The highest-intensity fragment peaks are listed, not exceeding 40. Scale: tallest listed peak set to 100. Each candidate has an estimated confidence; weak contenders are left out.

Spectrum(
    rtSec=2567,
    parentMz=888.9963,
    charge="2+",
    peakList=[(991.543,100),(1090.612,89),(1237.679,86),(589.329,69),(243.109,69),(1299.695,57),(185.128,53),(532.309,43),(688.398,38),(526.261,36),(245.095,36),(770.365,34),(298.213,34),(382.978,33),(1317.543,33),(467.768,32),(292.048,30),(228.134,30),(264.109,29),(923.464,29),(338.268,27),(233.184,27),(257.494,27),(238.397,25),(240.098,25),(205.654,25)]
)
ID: IAINQFVTTTVGGQTVK
Confidence: firm, 99%
Modified residues: none
Chemical formula: C79H133N21O25
Share of listed intensity explained: 55%
Cleavages seen: 8 of 16
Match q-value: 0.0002
Source protein: Arginine--tRNA ligase (argS, Q8KGF3)
Annotated peaks:
185.13 b2
228.13 internal IN
243.11 internal NQ
298.21 b3
532.31 y5
589.33 y6
688.40 y7
991.54 y10
1090.61 y11
1237.68 y12

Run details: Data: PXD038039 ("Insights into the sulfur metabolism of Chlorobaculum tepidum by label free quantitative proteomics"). Sample organism: Chlorobaculum tepidum TLS. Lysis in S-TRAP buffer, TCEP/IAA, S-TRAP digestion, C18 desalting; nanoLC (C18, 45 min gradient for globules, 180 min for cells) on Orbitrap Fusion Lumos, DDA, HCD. Recorded for this sample: material: extracellular sulfur globules; time: 40 hours post incubation. The proteins had been digested by trypsin. Fragmentation method: HCD.